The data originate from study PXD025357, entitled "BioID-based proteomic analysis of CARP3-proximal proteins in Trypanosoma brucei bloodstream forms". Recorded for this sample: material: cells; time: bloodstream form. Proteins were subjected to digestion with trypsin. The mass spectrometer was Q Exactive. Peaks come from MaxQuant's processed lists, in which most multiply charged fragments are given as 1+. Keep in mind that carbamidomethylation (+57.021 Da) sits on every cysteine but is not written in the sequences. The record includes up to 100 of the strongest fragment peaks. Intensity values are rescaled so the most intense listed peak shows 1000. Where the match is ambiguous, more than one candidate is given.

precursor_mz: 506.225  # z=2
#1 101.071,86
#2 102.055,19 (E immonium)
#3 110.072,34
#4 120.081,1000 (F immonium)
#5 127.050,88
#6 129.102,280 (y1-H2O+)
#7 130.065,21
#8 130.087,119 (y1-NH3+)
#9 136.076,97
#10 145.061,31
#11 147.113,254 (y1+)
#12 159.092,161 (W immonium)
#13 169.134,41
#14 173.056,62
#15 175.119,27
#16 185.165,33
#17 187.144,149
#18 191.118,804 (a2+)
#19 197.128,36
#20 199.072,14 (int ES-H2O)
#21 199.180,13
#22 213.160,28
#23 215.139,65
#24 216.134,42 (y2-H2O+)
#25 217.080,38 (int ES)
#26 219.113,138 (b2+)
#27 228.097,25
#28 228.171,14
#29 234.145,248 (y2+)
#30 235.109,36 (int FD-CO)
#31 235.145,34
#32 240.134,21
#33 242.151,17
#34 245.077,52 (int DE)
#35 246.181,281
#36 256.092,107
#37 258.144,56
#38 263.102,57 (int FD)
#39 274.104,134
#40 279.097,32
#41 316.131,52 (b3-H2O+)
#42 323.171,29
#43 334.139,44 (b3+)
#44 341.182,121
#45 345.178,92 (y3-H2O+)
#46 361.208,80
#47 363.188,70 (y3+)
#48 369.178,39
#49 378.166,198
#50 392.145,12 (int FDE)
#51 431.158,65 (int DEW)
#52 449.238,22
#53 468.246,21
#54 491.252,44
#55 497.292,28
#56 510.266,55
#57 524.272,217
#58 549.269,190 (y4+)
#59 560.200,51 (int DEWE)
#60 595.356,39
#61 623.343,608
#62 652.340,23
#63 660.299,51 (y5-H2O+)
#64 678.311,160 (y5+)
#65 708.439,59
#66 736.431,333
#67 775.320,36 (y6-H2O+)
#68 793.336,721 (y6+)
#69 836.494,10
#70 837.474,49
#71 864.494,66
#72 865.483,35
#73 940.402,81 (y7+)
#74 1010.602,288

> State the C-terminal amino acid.
It is lysine (K).

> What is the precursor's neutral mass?
1010.435 Da, found by subtracting 1.00728 from the m/z and multiplying the difference by 2.

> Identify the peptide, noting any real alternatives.
AFDEWESK, 99%

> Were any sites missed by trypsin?
It has none.